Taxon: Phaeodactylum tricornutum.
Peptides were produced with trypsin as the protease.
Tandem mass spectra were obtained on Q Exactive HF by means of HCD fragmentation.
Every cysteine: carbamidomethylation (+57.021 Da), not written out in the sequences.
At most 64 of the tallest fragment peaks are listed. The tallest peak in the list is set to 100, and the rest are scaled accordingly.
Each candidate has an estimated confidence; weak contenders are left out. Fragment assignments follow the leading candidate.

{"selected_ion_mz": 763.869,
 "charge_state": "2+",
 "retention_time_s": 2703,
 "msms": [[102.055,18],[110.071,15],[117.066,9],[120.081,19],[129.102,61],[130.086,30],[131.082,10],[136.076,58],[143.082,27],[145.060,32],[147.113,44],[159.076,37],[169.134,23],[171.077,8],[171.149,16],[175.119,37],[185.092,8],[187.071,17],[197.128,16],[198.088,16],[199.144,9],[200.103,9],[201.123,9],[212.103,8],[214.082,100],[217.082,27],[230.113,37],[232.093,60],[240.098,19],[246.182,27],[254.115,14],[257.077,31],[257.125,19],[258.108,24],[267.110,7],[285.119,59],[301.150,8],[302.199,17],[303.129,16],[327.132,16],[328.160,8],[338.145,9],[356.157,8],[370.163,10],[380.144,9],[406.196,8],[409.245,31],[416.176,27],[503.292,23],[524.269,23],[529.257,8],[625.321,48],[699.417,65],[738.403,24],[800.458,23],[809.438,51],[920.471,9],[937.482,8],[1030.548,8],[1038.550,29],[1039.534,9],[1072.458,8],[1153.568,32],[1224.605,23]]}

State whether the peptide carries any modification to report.
No modifications to list.

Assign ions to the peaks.
147.113 is y1 | 246.182 is y2 | 409.245 is y3 | 524.269 is y4 | 625.321 is y5 | 738.403 is y6 | 809.438 is y7 | 1038.550 is y9 | 1153.568 is y10 | 1224.605 is y11 | 145.060 is b2 | 232.093 is b3 | 303.129 is b4 | 129.102 is y1-H2O | 130.086 is y1-NH3 | 920.471 is y8-NH3 | 214.082 is b3-H2O | 285.119 is b4-H2O | 356.157 is b5-H2O | 117.066 is a2 | 131.082 is int SA-CO | 143.082 is int AA | 159.076 is int SA | 187.071 is int AD | 200.103 is int QA | 212.103 is int TQ-H2O | 217.082 is int DT | 230.113 is int TQ | 258.108 is int AAD | 301.150 is int TQA | 380.144 is int TDY | 416.176 is int ADTQ | 136.076 is imm(Y)

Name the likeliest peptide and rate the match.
{"SGSAADTQALTDYVK": "high"}

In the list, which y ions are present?
y1, y2, y3, y4, y5, y6, y7, y9, y10 and y11.